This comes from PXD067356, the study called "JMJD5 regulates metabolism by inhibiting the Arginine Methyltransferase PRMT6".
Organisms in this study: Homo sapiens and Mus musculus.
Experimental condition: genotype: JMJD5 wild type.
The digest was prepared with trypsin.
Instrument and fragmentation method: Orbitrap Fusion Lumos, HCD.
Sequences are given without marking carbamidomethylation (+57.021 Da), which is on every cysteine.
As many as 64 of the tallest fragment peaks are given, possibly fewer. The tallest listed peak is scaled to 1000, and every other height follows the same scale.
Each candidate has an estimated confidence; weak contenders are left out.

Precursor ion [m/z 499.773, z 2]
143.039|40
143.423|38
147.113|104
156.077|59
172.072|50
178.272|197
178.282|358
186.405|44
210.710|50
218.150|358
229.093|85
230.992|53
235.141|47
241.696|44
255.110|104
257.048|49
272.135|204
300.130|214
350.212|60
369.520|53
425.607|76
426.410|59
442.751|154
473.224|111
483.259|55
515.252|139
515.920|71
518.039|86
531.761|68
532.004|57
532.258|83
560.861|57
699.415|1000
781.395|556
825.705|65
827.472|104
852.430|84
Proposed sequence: GGGGAPLRDAK, 0.99
Modified residues: none
Molecular formula: C41H71N15O14
Theoretical neutral mass: 997.5305 Da
Intensity explained: 59%
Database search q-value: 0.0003
Observed mass: 997.531 Da
Residues whose order the peaks leave open: P6-D9
Explained peaks: 147.11 [y1]; 172.07 [b3]; 218.15 [y2]; 229.09 [b4]; 272.14 [a5]; 300.13 [b5]; 350.21 [y6^2+]; 442.75 [y9^2+]; 699.42 [y6]; 781.40 [b9]; 827.47 [y8]; 852.43 [b10]